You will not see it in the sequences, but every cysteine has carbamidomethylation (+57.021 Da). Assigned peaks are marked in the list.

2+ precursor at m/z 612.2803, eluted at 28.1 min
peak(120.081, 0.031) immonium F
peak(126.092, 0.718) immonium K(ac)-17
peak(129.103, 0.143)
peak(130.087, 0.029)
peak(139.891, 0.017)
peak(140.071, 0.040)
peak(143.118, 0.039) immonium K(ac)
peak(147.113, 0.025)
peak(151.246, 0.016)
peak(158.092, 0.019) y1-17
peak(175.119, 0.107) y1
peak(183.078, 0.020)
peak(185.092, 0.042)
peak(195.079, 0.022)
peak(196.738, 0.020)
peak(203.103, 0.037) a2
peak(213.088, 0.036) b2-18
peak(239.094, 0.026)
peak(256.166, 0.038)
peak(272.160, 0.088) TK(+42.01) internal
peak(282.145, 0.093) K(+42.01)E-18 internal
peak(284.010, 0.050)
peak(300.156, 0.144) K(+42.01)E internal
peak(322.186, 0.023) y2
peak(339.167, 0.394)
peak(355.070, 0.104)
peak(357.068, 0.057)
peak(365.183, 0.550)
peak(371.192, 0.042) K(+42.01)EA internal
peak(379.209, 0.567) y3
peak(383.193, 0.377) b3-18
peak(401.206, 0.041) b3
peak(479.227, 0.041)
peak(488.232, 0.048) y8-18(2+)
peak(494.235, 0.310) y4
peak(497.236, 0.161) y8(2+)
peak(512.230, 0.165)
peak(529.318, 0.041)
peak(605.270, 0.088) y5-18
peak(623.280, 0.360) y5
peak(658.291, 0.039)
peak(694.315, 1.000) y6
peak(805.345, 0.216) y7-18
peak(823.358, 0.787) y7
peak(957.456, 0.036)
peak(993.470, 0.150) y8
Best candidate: ETK(+42.01)EAEDGFR
Confidence: 0.98
PTMs: acetylation on K3
Elemental formula: C51H78N14O21
Monoisotopic mass: 1222.5466 Da
Precursor mass error: -0.4 ppm

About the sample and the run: Organism(s): Homo sapiens. The enzyme used for digestion was trypsin. The data were collected using HCD fragmentation.